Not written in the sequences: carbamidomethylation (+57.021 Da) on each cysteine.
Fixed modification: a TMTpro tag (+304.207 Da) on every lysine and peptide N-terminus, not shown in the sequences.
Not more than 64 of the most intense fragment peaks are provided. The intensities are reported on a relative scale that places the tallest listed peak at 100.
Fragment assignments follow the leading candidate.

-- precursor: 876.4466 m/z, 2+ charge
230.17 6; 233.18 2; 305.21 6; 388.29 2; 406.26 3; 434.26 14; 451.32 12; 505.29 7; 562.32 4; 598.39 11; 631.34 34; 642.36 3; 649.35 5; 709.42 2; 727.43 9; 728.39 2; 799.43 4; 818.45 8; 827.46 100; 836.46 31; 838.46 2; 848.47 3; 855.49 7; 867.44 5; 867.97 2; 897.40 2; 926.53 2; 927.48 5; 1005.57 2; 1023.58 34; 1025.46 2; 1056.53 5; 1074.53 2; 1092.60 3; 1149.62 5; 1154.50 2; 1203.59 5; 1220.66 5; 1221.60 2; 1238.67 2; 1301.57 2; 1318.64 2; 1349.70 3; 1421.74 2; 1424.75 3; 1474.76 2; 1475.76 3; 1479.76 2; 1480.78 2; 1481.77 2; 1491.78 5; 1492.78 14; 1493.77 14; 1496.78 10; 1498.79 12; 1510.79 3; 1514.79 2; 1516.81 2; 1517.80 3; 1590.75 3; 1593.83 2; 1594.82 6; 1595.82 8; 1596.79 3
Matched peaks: y1 = 451.32, y2 = 598.39, y3 = 727.43, y4 = 855.49, y5 = 926.53, y6 = 1023.58, y9 = 1318.64, b1 = 434.26, b2 = 505.29, b3 = 562.32, b6 = 897.40, b7 = 1025.46, b8 = 1154.50, b9 = 1301.57, y3-H2O = 709.42, y4-NH3 = 838.46, y6-H2O = 1005.57, y7-H3PO4 = 1092.60, y8-H3PO4 = 1149.62, y9-H3PO4 = 1220.66, b4-H3PO4 = 631.34, b5-H3PO4 = 728.39, b6-H3PO4 = 799.43, b7-H3PO4 = 927.48, b8-H3PO4 = 1056.53, b9-H3PO4 = 1203.59, a1 = 406.26, p-H3PO4(2+) = 827.46, p-H2O(2+) = 867.44, tag ion = 305.21
Likeliest peptide: EAGS(ph)PAQEFK
Confidence in the match: confident, 99%
Calculated mass: 1750.8788 Da
Precursor mass error: -0.1 ppm
Intensity explained: 63%
Backbone bonds with an ion: 9 of 9
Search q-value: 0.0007
Species: Homo sapiens
Measured neutral mass: 1750.879 Da
Order not shown by the fragments: none

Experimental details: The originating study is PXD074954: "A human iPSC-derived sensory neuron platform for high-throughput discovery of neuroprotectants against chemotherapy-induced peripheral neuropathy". The sample material stems from Homo sapiens. Experimental condition: run type: fraction series; extract: Fe-NTA phosphopeptide enrichment; fraction: 11. The peptides result from digestion with trypsin. Instrument: Orbitrap Ascend, HCD.